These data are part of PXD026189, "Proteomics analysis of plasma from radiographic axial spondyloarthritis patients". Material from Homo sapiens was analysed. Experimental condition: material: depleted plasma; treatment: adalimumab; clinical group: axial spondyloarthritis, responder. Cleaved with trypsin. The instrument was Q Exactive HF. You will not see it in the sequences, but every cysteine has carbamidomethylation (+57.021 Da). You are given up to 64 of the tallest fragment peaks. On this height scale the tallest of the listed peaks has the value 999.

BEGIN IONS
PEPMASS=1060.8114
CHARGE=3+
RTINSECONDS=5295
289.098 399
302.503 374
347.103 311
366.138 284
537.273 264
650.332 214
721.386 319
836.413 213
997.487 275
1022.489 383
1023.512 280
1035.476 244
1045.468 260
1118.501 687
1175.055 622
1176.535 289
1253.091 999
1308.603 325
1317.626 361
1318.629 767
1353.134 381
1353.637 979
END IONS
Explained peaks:
mz,ion
1253.091,y21++
1353.637,y23++ 13C
1118.501,y18++
1175.055,y19++
1022.489,y9+
1353.134,y23++
1317.626,y22++
1308.603,y22-H2O++
721.386,y7+
347.103,b3+
537.273,y5+
836.413,y8+
Peptide: GECQAEGVLFFQ[Deamidated]GDREWFWDLATGTMK selected as M+1 [85%]
Modified residues: deamidation on Q12 | Bonds covered: 10 of 26 | Precursor neutral mass: 3179.412 Da (M+1 peak) | Order taken from the database: G1-C3, G7-V8, F10-F18, L21-A22, T23-K27